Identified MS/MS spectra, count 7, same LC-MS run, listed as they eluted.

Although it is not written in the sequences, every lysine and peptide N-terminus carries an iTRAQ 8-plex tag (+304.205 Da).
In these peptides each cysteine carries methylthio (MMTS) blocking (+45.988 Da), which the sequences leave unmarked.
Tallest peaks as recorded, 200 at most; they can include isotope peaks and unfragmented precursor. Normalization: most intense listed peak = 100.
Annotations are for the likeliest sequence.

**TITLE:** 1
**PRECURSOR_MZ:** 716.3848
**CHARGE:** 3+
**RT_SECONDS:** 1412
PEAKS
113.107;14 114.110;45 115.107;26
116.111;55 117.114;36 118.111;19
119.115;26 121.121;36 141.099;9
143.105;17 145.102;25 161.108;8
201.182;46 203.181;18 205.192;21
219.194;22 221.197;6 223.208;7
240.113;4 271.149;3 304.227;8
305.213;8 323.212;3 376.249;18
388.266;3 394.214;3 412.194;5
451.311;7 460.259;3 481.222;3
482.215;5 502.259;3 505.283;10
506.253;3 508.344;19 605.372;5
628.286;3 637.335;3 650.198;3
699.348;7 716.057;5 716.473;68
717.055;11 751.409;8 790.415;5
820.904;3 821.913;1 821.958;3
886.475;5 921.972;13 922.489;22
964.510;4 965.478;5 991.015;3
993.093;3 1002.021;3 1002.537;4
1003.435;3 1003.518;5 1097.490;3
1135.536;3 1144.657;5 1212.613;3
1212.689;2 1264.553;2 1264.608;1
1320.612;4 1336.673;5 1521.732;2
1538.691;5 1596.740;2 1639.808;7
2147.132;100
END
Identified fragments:
y1: 451.31
y2: 508.34
y5: 751.41
y7++: 460.26
b1: 376.25
b2: 505.28
b7: 790.42
b9: 1003.52
b9++: 502.26
b17: 1639.81
prec: 2147.13
intact tag: 305.21
reporter: 113.11
reporter: 114.11
reporter: 115.11
reporter: 116.11
reporter: 117.11
reporter: 118.11
reporter: 119.12
reporter: 121.12
Suggested sequence: AEGGGGGGRPGAPAAGDGK
Estimated probability: 0.90
Mods: only the fixed ones
Chemical formula: C75[13C]14H147N29[15N]2O30
Residues the ladder does not order: G8-R9, P10-A12, P13-A14, A15-D17

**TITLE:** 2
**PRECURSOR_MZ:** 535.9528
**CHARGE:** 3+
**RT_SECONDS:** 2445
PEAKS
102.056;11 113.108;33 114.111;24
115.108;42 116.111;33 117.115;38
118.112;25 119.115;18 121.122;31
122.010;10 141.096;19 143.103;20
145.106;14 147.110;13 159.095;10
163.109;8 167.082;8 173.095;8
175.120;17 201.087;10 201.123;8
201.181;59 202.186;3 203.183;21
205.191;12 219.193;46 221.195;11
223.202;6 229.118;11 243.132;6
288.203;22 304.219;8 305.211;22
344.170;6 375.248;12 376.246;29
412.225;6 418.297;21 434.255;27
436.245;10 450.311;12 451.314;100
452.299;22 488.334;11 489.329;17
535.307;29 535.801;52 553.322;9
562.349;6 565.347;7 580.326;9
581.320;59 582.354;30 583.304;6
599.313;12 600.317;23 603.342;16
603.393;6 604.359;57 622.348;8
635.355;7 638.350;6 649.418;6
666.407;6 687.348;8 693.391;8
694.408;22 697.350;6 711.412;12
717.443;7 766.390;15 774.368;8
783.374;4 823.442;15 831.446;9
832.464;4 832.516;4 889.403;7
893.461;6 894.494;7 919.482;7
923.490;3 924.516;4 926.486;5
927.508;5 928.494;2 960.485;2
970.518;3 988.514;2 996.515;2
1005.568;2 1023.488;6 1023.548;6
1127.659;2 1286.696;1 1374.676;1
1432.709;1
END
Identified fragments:
y1: 451.31
y2: 600.32
y3: 687.35
y3++: 344.17
y4: 774.37
y5: 889.40
b1: 376.25
b2: 489.33
b3: 604.36
b4: 717.44
b5: 832.46
b6: 919.48
b7-H2O: 988.51
intact tag: 305.21
reporter: 113.11
reporter: 114.11
reporter: 115.11
reporter: 116.11
reporter: 117.12
reporter: 118.11
reporter: 119.12
reporter: 121.12
Suggested sequence: ALDLDSSCK
Estimated probability: 0.99
Mods: only the fixed ones
Chemical formula: C53[13C]14H116N16[15N]2O22S2
Residues the ladder does not order: none

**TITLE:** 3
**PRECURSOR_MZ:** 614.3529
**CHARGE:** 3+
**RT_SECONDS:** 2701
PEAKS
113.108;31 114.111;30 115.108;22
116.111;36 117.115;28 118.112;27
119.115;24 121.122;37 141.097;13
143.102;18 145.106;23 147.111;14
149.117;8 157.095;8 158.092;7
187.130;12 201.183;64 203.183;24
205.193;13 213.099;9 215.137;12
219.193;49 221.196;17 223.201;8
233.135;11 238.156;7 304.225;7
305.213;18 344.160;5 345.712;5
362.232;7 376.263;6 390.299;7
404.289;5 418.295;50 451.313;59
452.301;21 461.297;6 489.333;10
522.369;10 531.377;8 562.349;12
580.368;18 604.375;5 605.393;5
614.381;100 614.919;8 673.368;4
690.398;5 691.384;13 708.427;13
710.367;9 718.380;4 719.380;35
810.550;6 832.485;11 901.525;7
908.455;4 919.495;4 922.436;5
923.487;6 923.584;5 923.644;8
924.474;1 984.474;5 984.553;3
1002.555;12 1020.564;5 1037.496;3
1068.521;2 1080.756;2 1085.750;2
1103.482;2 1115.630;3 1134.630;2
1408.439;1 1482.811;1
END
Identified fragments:
y1: 451.31
y2: 580.37
y3: 708.43
b1: 418.30
b2: 489.33
b4: 719.38
b5: 832.49
b6: 919.50
b7: 1020.56
y2-H2O: 562.35
y3-H2O: 690.40
y3-NH3: 691.38
y3-H2O++: 345.71
b7-H2O: 1002.56
b8-H2O: 1115.63
a1: 390.30
intact tag: 305.21
reporter: 113.11
reporter: 114.11
reporter: 115.11
reporter: 116.11
reporter: 117.12
reporter: 118.11
reporter: 119.12
reporter: 121.12
Suggested sequence: LADDLSTLQEK
Estimated probability: 0.99
Mods: only the fixed ones
Chemical formula: C66[13C]14H137N19[15N]2O27
Residues the ladder does not order: none

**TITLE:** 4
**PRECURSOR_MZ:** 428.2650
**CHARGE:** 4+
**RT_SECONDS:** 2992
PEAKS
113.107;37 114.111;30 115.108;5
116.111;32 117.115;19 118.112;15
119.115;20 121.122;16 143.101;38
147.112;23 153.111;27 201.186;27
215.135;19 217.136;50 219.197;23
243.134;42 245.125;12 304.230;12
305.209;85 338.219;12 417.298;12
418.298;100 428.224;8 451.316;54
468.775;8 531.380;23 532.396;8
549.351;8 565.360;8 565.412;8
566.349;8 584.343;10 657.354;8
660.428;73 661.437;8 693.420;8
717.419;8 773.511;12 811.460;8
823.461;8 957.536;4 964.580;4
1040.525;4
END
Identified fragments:
y1: 451.32
y2: 565.36
y3: 693.42
b1: 418.30
b2: 531.38
b3: 660.43
b4: 773.51
y4-NH3: 823.46
reporter: 113.11
reporter: 114.11
reporter: 115.11
reporter: 116.11
reporter: 117.12
reporter: 118.11
reporter: 119.12
reporter: 121.12
b3 isotope: 661.44
Suggested sequence: IIELPFQNK
Estimated probability: 0.99
Mods: only the fixed ones
Chemical formula: C66[13C]14H132N18[15N]2O20
Residues the ladder does not order: P5-F6

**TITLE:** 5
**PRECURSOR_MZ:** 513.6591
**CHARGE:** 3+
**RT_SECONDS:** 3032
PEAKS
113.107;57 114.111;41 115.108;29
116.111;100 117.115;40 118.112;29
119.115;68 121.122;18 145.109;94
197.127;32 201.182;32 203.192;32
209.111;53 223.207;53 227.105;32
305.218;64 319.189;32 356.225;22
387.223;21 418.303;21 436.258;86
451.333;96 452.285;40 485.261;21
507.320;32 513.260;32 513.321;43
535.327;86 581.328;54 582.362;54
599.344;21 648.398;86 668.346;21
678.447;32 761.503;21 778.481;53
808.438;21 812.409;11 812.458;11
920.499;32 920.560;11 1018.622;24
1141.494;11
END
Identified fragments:
y2: 582.36
y4: 778.48
b1: 436.26
b2: 535.33
b3: 648.40
b4: 761.50
a2: 507.32
reporter: 113.11
reporter: 114.11
reporter: 115.11
reporter: 116.11
reporter: 117.12
reporter: 118.11
reporter: 119.12
reporter: 121.12
Suggested sequence: MVLLPVMK
Estimated probability: 0.95
Mods: only the fixed ones
Chemical formula: C57[13C]14H127N15[15N]2O15S2
Residues the ladder does not order: P5-V6, M7-K8

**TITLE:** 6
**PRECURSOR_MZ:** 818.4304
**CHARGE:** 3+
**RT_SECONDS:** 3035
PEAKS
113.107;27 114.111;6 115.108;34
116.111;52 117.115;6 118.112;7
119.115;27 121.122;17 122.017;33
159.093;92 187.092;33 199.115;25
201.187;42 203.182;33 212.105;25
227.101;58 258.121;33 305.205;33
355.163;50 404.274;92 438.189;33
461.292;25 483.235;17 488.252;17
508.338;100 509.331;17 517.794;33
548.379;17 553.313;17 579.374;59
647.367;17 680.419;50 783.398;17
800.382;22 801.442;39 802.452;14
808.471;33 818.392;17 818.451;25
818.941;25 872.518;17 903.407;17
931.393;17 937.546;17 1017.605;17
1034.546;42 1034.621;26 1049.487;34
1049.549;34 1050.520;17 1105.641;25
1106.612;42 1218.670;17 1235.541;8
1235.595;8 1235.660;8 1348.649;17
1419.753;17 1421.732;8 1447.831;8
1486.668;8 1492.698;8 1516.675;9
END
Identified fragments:
y2: 508.34
y3: 579.37
y4: 680.42
y5: 808.47
y7++: 517.79
y8++: 553.31
b1: 404.27
b2: 461.29
b4: 647.37
b6: 801.44
b8: 1049.49
b9: 1235.60
b10: 1348.65
PEQ internal: 355.16
W immonium: 159.09
reporter: 113.11
reporter: 114.11
reporter: 115.11
reporter: 116.11
reporter: 117.12
reporter: 118.11
reporter: 119.12
reporter: 121.12
b6 isotope: 802.45
Suggested sequence: VGEGPGVCWLAPEQTAGK
Estimated probability: 0.99
Mods: only the fixed ones
Chemical formula: C94[13C]14H173N27[15N]2O31S2
Residues the ladder does not order: E3-G4, P5-G6, V7-C8, P12-E13, G17-K18

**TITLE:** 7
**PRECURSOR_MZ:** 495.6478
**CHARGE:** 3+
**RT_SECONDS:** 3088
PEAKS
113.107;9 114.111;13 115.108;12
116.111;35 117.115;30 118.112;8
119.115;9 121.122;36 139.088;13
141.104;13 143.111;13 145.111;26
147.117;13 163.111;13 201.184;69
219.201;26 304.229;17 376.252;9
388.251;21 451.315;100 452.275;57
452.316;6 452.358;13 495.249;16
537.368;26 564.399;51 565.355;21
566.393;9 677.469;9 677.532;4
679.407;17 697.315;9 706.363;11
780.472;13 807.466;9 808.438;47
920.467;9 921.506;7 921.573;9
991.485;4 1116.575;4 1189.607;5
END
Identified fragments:
y1: 451.32
y2: 564.40
y3: 677.47
b1: 452.28
b2: 565.36
b3: 679.41
b4: 808.44
a2: 537.37
reporter: 113.11
reporter: 114.11
reporter: 115.11
reporter: 116.11
reporter: 117.12
reporter: 118.11
reporter: 119.12
reporter: 121.12
y1 isotope: 452.32
Suggested sequence: FLNELLK
Estimated probability: 0.90
Could also be: FLNELIK (0.05)
The I/L forms fit the peaks equally well.
Mods: only the fixed ones
Chemical formula: C56[13C]14H117N15[15N]2O17
Residues the ladder does not order: none

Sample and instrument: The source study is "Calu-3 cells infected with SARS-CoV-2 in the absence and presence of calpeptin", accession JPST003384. Source species: Homo sapiens. Conditions of this sample: strain: Calu-3; material: cells. Protein digestion was performed with trypsin. MS instrument: TripleTOF 5600.